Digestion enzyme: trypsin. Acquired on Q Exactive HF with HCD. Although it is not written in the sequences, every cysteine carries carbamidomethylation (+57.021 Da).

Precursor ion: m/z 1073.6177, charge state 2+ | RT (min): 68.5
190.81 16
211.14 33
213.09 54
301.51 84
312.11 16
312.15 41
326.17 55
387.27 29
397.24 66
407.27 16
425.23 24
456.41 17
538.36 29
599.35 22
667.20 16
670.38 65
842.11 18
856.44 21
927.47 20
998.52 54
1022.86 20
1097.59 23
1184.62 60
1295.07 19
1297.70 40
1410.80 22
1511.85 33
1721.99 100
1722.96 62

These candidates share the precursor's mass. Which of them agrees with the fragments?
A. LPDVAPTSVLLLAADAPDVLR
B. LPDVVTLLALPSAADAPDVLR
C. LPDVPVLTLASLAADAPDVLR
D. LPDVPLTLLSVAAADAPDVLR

LPDVPLTLLSVAAADAPDVLR, labeled D.

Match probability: 99%
Assignments:
211.14  b2
213.09  PD internal
312.15  PDV internal
326.17  b3
387.27  y3
397.24  a4
425.23  b4
599.35  y5
670.38  y6
856.44  y8
927.47  y9
998.52  y10
1097.59  y11
1184.62  y12
1297.70  y13
1410.80  y14
1511.85  y15
1721.99  y17